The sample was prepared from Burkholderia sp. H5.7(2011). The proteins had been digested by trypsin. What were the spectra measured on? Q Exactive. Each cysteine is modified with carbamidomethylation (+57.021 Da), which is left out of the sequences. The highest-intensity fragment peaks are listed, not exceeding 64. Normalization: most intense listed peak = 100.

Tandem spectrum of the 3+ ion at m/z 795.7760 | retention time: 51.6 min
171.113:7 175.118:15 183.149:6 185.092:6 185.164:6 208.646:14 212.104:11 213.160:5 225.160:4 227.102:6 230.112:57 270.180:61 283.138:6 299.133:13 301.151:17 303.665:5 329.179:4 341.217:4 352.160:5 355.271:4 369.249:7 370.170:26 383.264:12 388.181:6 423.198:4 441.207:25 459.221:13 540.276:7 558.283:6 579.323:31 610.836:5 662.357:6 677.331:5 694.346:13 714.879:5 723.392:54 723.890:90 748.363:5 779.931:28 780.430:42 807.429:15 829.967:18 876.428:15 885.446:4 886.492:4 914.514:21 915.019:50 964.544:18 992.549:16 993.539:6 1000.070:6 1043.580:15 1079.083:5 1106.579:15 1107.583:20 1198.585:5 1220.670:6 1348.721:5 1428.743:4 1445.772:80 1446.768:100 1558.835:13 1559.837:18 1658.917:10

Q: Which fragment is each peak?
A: 175.118 y(1), 579.323 y(5), 694.346 y(6), 807.429 y(7), 992.549 y(9), 1106.579 y(10), 1348.721 y(12), 1445.772 y(13), 723.392 y(13)++, 1558.835 y(14), 779.931 y(14)++, 914.514 y(17)++, 230.112 b(3), 301.151 b(4), 388.181 b(5), 459.221 b(6), 558.283 b(7), 677.331 y(6)-NH3, 1428.743 y(13)-NH3, 714.879 y(13)-NH3++, 212.104 b(3)-H2O, 283.138 b(4)-H2O, 370.170 b(5)-H2O, 441.207 b(6)-H2O, 540.276 b(7)-H2O, 171.113 internal-AV, 185.164 internal-LV-CO, 213.160 internal-LV, 227.102 internal-PE, 270.180 internal-VGL, 329.179 internal-ASAV, 341.217 internal-AVGL, 369.249 internal-VGLV, 383.264 internal-GLVL, 723.890 y(13)++ isotope, 780.430 y(14)++ isotope, 1107.583 y(10) isotope, 1446.768 y(13) isotope, 1559.837 y(14) isotope

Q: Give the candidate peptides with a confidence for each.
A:
  TGAASAVGLVLPELNGKLDGYAIR (99%)